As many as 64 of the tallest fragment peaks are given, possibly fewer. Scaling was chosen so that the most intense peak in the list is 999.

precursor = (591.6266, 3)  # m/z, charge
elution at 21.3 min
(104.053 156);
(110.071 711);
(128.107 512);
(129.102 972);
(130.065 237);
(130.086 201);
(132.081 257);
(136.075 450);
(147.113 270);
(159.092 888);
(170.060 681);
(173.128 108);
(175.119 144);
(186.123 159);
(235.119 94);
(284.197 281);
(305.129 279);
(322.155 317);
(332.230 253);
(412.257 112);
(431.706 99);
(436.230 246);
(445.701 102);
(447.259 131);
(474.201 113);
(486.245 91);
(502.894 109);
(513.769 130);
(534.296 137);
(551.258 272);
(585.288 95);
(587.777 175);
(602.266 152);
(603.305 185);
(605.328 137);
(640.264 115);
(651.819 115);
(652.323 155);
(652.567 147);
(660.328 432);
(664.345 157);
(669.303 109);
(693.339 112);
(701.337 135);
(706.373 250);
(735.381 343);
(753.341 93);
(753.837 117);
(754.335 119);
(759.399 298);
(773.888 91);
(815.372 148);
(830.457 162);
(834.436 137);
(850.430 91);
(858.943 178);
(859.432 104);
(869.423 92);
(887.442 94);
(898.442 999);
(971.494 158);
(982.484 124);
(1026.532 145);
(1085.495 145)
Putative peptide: RDWSGVNAQGVEVAER
Match confidence: 90%
Modifications: none | Chemical formula: C74H117N25O26 | Monoisotopic mass: 1771.8602 Da | Mass error: -1.2 ppm | Backbone bonds with an ion: 7 of 15 | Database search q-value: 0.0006 | Protein: Histidinol dehydrogenase (Amuc_1714, B2UMH6) | Position in protein: 103-118 | Protein's organism: Akkermansia muciniphila | Stretches of unproven order: R1-G5, G10-V11, E12-E15
Ion assignments:
(104.053 156) [unassigned];
(110.071 711) [unassigned];
(128.107 512) [unassigned];
(129.102 972) [unassigned];
(130.065 237) [unassigned];
(130.086 201) [unassigned];
(132.081 257) [unassigned];
(136.075 450) [unassigned];
(147.113 270) [unassigned];
(159.092 888) [immonium W];
(170.060 681) [unassigned];
(173.128 108) [unassigned];
(175.119 144) [y(1)+];
(186.123 159) [unassigned];
(235.119 94) [unassigned];
(284.197 281) [unassigned];
(305.129 279) [unassigned];
(322.155 317) [unassigned];
(332.230 253) [unassigned];
(412.257 112) [unassigned];
(431.706 99) [unassigned];
(436.230 246) [unassigned];
(445.701 102) [unassigned];
(447.259 131) [unassigned];
(474.201 113) [unassigned];
(486.245 91) [unassigned];
(502.894 109) [unassigned];
(513.769 130) [unassigned];
(534.296 137) [unassigned];
(551.258 272) [unassigned];
(585.288 95) [y(5)-H2O+];
(587.777 175) [unassigned];
(602.266 152) [b(5)+];
(603.305 185) [y(5)+];
(605.328 137) [unassigned];
(640.264 115) [unassigned];
(651.819 115) [unassigned];
(652.323 155) [unassigned];
(652.567 147) [unassigned];
(660.328 432) [unassigned];
(664.345 157) [unassigned];
(669.303 109) [unassigned];
(693.339 112) [unassigned];
(701.337 135) [b(6)+];
(706.373 250) [unassigned];
(735.381 343) [unassigned];
(753.341 93) [unassigned];
(753.837 117) [unassigned];
(754.335 119) [unassigned];
(759.399 298) [y(7)+];
(773.888 91) [unassigned];
(815.372 148) [b(7)+];
(830.457 162) [unassigned];
(834.436 137) [unassigned];
(850.430 91) [unassigned];
(858.943 178) [unassigned];
(859.432 104) [unassigned];
(869.423 92) [unassigned];
(887.442 94) [y(8)+];
(898.442 999) [unassigned];
(971.494 158) [unassigned];
(982.484 124) [unassigned];
(1026.532 145) [unassigned];
(1085.495 145) [unassigned]

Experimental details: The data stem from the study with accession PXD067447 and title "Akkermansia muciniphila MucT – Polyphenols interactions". Organism(s): Akkermansia muciniphila ATCC BAA-835. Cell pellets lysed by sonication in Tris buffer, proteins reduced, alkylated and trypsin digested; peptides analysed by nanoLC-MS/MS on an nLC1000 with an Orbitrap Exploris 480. Sample details: strain: MucT (ATCC BAA-835); material: cells; medium: basal medium; treatment: vehicle control; time: 12 h. The peptides result from digestion with trypsin. Mass spectrometer Orbitrap Exploris 480, fragmentation HCD.